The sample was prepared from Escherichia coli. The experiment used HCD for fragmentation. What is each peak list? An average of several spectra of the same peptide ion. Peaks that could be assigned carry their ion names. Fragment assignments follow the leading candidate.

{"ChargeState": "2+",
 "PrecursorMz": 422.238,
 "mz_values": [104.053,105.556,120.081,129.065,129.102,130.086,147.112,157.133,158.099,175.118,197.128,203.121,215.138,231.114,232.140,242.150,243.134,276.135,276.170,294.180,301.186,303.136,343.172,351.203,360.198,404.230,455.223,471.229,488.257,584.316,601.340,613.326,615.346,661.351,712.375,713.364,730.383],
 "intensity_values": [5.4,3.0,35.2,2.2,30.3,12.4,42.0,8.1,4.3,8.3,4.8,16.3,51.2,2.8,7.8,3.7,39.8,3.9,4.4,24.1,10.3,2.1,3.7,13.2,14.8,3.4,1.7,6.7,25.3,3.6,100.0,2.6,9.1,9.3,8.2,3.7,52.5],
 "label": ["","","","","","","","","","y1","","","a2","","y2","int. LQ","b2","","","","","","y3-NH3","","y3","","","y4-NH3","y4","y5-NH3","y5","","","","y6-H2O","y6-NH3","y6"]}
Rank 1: IELQQGR
Chance of being right: 0.99
Modifications: none | Backbone bonds with an ion: 6 of 6 | Protein's organism: Escherichia coli